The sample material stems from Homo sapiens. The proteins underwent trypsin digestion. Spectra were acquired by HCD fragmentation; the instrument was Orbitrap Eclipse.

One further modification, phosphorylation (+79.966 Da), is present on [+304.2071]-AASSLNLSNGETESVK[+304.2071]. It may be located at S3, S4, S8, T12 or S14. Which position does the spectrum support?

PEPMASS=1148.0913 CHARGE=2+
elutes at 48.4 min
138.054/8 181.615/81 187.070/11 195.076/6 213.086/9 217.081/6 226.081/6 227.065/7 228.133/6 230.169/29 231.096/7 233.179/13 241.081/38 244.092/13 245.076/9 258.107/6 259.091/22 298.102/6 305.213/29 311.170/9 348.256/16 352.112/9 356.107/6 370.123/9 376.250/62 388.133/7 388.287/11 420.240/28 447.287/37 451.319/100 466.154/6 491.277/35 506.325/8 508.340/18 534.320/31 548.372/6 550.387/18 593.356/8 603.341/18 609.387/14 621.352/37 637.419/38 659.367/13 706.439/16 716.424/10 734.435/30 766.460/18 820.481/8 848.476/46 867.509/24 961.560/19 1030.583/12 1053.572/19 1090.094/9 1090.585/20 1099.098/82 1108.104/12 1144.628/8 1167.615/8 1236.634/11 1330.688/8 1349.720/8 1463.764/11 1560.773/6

ion(s): b4 at 621.352, b5 at 734.435 and b6 at 848.476 | fits: S8 | does not fit: S4. y5 at 867.509, y7 at 1053.572 and y8 at 1167.615 will fit S8 but will not fit T12. Ion(s) b3 at 534.320, b4 at 621.352 and b6 at 848.476: match for S8, no match for S3. Position of the modification: S8. Written out: [+304.2071]-AASSLNLS[+79.9663]NGETESVK[+304.2071].

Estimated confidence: 0.99
Annotated peaks:
internal GE	187.070
internal ET-H2O	213.086
internal ES	217.081
internal LN	228.133
internal ET	231.096
intact tag	305.213
a1	348.256
b1	376.250
b2	447.287
y1	451.319
a3	506.325
b3	534.320
y2	550.387
a4	593.356
b4-H2O	603.341
b4	621.352
y3	637.419
a5	706.439
b5-H2O	716.424
b5	734.435
y4	766.460
a6	820.481
b6	848.476
y5	867.509
b7	961.560
b8-H3PO4	1030.583
y7	1053.572
prec-H3PO4²⁺	1099.098
b9-H3PO4	1144.628
y8	1167.615
y9-H3PO4	1236.634
b11-H3PO4	1330.688
y10-H3PO4	1349.720
y11-H3PO4	1463.764
b13-H3PO4	1560.773